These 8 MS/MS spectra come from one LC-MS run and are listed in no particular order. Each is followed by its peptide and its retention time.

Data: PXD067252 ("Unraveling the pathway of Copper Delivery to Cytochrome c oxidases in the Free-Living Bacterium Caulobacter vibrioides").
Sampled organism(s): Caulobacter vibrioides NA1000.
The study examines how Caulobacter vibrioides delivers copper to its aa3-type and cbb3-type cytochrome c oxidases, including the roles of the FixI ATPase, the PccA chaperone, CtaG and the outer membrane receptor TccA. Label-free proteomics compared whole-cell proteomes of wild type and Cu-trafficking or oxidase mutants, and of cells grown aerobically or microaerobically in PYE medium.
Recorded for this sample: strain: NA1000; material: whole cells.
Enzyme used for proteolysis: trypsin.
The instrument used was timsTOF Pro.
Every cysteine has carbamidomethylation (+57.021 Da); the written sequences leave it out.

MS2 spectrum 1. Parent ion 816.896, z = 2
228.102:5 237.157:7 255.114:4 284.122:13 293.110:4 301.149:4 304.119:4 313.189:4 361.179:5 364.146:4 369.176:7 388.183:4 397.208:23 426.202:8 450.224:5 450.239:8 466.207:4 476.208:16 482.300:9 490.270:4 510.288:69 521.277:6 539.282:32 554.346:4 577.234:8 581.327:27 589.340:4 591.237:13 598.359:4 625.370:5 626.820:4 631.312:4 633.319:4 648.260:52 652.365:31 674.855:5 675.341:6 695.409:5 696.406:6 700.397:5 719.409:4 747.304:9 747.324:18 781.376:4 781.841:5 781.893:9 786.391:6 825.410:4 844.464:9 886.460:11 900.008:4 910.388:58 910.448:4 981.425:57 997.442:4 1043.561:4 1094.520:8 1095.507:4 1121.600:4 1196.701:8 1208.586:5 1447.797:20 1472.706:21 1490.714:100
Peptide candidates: {"AAPEGLLAYVGDDGER": "99%"}
What each peak is:
m/z 284.122: int(PEG)
m/z 361.179: y3
m/z 369.176: b4
m/z 397.208: int(PEGL)
m/z 426.202: b5
m/z 476.208: y4
m/z 510.288: int(PEGLL)
m/z 521.277: b6-H2O
m/z 539.282: b6
m/z 581.327: int(PEGLLA)
m/z 591.237: y5
m/z 648.260: y6
m/z 652.365: b7
m/z 747.324: y7
m/z 781.376: y15++
m/z 886.460: b9
m/z 910.388: y8
m/z 981.425: y9
m/z 1094.520: y10
m/z 1472.706: y14-H2O
m/z 1490.714: y14
Recorded at 39.1 min

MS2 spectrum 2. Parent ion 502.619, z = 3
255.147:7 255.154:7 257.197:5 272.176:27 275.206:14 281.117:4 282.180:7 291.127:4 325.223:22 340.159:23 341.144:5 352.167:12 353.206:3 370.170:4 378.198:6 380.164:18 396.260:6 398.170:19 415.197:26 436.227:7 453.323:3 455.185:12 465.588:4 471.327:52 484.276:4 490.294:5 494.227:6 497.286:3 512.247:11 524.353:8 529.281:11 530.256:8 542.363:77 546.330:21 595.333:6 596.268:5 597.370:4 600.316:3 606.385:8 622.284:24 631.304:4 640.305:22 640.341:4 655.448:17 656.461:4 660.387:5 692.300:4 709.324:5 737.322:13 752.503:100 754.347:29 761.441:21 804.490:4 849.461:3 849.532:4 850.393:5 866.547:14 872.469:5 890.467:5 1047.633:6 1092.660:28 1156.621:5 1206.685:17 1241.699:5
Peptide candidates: {"WIDPQNPIAPVKK": "99%"}
What each peak is:
m/z 257.197: y2-H2O
m/z 272.176: a2
m/z 275.206: y2
m/z 282.180: int(PIA)
m/z 325.223: int(PVK)
m/z 340.159: int(PQN)
m/z 341.144: int(DPQ)
m/z 396.260: int(APVK)
m/z 415.197: b3
m/z 455.185: int(DPQN)
m/z 471.327: y4
m/z 512.247: b4
m/z 542.363: y5
m/z 546.330: y10++
m/z 595.333: y11-NH3++
m/z 640.305: b5
m/z 655.448: y6
m/z 660.387: y12++
m/z 737.322: b6-NH3
m/z 752.503: y7
m/z 754.347: b6
m/z 866.547: y8
m/z 1206.685: y11
Recorded at 32.5 min

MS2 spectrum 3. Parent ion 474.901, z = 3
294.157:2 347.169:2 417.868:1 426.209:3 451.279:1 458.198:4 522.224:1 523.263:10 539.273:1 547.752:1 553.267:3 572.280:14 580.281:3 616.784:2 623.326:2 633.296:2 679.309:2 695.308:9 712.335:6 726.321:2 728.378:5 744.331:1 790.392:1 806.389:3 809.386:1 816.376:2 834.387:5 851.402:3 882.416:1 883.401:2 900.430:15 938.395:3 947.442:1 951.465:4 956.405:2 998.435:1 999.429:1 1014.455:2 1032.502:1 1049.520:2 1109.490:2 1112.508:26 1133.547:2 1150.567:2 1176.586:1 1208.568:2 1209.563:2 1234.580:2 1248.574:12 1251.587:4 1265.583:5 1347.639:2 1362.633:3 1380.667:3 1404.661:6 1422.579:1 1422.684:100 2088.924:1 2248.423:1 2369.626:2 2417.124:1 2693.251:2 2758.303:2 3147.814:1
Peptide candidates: {"GPRPDGDRPQGDR": "99%"}
What each peak is:
m/z 294.157: b3-NH3
m/z 347.169: y3
m/z 426.209: b8++
m/z 458.198: y4-NH3
m/z 523.263: b5
m/z 547.752: y10-H2O++
m/z 572.280: y5
m/z 580.281: b6
m/z 695.308: b7
m/z 728.378: y6
m/z 834.387: b8-NH3
m/z 851.402: b8
m/z 882.416: y8-H2O
m/z 883.401: y8-NH3
m/z 900.430: y8
m/z 998.435: y9-NH3
m/z 1112.508: y10
m/z 1133.547: b11
m/z 1248.574: b12
m/z 1251.587: y11-NH3
m/z 1347.639: y12-H2O
m/z 1422.684: prec
Recorded at 11.0 min

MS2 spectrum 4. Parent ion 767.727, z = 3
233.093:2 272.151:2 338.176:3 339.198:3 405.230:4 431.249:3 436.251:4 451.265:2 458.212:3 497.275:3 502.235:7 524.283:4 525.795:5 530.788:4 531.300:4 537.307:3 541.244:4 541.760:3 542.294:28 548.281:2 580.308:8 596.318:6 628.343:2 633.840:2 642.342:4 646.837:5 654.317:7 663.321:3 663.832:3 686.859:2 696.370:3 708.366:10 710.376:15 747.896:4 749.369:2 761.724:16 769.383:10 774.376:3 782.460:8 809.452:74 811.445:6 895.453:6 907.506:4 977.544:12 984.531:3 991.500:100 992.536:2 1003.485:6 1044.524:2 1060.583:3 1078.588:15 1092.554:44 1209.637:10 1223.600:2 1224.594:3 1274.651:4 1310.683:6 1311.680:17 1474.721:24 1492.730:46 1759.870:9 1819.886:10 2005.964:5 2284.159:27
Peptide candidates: {"KQDGIPAVPATMTPWQEIYR": "99%"}
What each peak is:
m/z 338.176: y2
m/z 405.230: b8++
m/z 451.265: y3
m/z 502.235: int(PATMT)
m/z 524.283: b5-H2O
m/z 530.788: b11-H2O++
m/z 537.307: int(PAVPAT)
m/z 541.244: int(PWQE)
m/z 542.294: b5
m/z 580.308: y4
m/z 596.318: b12-H2O++
m/z 646.837: b13-H2O++
m/z 654.317: y10-NH3++
m/z 708.366: y5
m/z 710.376: b7
m/z 761.724: prec-H2O+++
m/z 809.452: b8
m/z 977.544: b10
m/z 991.500: y7
m/z 1060.583: b11-H2O
m/z 1078.588: b11
m/z 1092.554: y8
m/z 1209.637: b12
m/z 1223.600: y9
m/z 1224.594: y9 isotope
m/z 1310.683: b13
m/z 1474.721: y12-H2O
m/z 1492.730: y12
m/z 1759.870: y15
Recorded at 40.9 min

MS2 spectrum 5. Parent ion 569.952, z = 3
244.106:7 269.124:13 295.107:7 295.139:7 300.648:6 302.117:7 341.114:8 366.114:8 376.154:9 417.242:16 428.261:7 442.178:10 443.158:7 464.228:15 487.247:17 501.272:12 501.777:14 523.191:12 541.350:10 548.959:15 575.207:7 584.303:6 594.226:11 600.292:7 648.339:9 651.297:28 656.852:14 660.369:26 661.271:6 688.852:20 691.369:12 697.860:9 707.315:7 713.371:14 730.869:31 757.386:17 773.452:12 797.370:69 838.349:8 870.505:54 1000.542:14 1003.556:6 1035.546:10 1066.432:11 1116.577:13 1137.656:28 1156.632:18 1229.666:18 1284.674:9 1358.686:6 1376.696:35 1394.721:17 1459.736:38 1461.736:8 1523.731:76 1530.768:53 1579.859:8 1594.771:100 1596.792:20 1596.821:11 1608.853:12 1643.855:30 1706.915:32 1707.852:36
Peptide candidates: {"IAM[+15.9949]M[+15.9949]LDMPLKDIER": "99%"}
What each peak is:
m/z 366.114: int(AM[+15.9949]M[+15.9949])
m/z 376.154: int(M[+15.9949]LD)
m/z 417.242: y3
m/z 501.272: y8++
m/z 501.777: y8++ isotope
m/z 523.191: int(M[+15.9949]M[+15.9949]LD)
m/z 656.852: y11-CH4SO++
m/z 660.369: y5
m/z 688.852: y11++
m/z 707.315: b6
m/z 773.452: y6
m/z 838.349: b7
m/z 870.505: y7
m/z 1116.577: y9
m/z 1229.666: y10
m/z 1358.686: y11-H2O
m/z 1376.696: y11
m/z 1459.736: y12-CH4SO
m/z 1523.731: y12
m/z 1530.768: y13-CH4SO
m/z 1594.771: y13
m/z 1707.852: prec
Recorded at 35.7 min

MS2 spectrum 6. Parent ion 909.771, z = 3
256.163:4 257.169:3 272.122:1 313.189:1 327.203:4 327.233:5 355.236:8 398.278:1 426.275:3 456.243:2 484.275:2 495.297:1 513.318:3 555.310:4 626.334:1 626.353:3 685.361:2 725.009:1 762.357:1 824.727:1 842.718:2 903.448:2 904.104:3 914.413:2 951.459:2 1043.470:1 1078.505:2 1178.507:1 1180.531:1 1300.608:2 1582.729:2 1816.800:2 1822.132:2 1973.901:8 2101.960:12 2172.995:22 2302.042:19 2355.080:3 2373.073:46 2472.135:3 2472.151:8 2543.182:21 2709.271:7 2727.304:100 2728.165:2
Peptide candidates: {"LAAVAEAQFNQFHWYHEGDQPLR": "99%"}
What each peak is:
m/z 256.163: b3
m/z 272.122: int(AEA)
m/z 313.189: int(AAVA)
m/z 355.236: b4
m/z 398.278: a5
m/z 426.275: b5
m/z 513.318: y4
m/z 555.310: b6
m/z 626.353: b7
m/z 685.361: y6
m/z 904.104: prec-NH3+++
m/z 951.459: y8
m/z 1078.505: y17-NH3++
m/z 1300.608: y10
m/z 1973.901: y15
m/z 2101.960: y16
m/z 2172.995: y17
m/z 2302.042: y18
m/z 2355.080: y19-H2O
m/z 2373.073: y19
m/z 2472.151: y20
m/z 2543.182: y21
m/z 2727.304: prec
Recorded at 37.8 min

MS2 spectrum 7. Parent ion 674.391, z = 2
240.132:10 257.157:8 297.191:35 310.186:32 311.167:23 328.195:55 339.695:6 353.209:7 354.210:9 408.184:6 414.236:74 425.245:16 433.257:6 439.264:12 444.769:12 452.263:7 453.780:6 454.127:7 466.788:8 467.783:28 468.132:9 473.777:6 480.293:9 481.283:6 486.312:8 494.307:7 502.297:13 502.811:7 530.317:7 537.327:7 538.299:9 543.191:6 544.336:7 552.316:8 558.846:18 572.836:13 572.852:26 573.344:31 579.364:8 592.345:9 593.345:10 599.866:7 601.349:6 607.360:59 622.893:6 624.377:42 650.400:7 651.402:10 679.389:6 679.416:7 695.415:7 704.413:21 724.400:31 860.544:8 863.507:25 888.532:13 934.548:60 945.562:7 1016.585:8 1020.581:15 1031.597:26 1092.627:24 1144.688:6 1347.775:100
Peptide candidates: {"AGKAPAKPAAAPLAGG": "99%"}
What each peak is:
m/z 240.132: b3-NH3
m/z 257.157: b3
m/z 297.191: int(KAP)
m/z 310.186: b4-H2O
m/z 311.167: b4-NH3
m/z 328.195: b4
m/z 354.210: int(GKAP)
m/z 414.236: y5
m/z 425.245: b5
m/z 467.783: b11++
m/z 572.852: b13++
m/z 607.360: b7-NH3
m/z 624.377: b7
m/z 704.413: b8-NH3
m/z 724.400: y9
m/z 863.507: b10
m/z 934.548: b11
m/z 1020.581: y12
m/z 1031.597: b12
m/z 1144.688: b13
m/z 1347.775: prec
Recorded at 19.0 min

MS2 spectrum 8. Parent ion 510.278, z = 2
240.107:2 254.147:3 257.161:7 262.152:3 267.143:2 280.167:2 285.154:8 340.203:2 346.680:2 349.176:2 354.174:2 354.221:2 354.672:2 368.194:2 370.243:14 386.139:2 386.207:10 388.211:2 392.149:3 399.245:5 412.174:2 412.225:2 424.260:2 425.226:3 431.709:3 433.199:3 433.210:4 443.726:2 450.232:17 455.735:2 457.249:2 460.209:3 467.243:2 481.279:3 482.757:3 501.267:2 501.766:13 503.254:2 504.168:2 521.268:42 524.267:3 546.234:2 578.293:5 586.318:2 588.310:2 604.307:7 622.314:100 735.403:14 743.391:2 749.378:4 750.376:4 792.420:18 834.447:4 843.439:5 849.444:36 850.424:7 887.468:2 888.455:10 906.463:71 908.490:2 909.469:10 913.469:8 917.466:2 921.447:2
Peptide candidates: {"IGGGLTATSSR": "99%"}
What each peak is:
m/z 257.161: a4
m/z 262.152: y2
m/z 267.143: b4-H2O
m/z 285.154: b4
m/z 425.226: y9++
m/z 433.199: y4-NH3
m/z 450.232: y4
m/z 481.279: b6-H2O
m/z 501.267: prec-H2O++
m/z 501.766: prec-NH3++
m/z 503.254: y5-H2O
m/z 521.268: y5
m/z 604.307: y6-H2O
m/z 622.314: y6
m/z 735.403: y7
m/z 792.420: y8
m/z 849.444: y9
m/z 888.455: y10-H2O
m/z 906.463: y10
Recorded at 19.5 min